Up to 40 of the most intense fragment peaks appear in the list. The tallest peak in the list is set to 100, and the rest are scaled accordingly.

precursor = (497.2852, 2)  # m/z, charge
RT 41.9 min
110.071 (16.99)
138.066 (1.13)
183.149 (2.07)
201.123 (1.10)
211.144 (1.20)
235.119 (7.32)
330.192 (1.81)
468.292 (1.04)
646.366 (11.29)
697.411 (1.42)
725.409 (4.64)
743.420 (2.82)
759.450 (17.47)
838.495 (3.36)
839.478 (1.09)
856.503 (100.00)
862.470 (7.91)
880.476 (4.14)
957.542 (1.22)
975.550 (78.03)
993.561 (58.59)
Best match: HPLTRWAL (prob. 99%)
Elemental formula: C47H72N14O10 | Calculated monoisotopic mass: 992.5556 Da | Mass error: +0.3 ppm | Share of listed intensity explained: 72% | Backbone bonds with an ion: 4 of 7 | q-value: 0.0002 | Protein match: Tyrosine-protein phosphatase non-receptor type 7 (PTPN7, P35236) | Protein positions: 80-87 | Observed mass: 992.556 Da
What each peak is:
110.071 → immonium H
183.149 → int PL-28
211.144 → int PL
235.119 → b2
330.192 → b3-18
468.292 → int PLTR
646.366 → y5
725.409 → int PLTRWA
759.450 → y6
838.495 → y7-18
839.478 → y7-17
856.503 → y7
862.470 → b7
993.561 → precursor

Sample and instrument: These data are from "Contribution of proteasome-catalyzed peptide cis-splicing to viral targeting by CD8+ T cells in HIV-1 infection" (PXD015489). The sample comes from Homo sapiens. Recorded for this sample: strain: C8166; material: T cell line cells; treatment: uninfected; extract: HLA class I-bound peptides (W6/32 immunoprecipitation). The spectra come from peptides that were not subjected to protease digestion. Spectra from Orbitrap Fusion Lumos.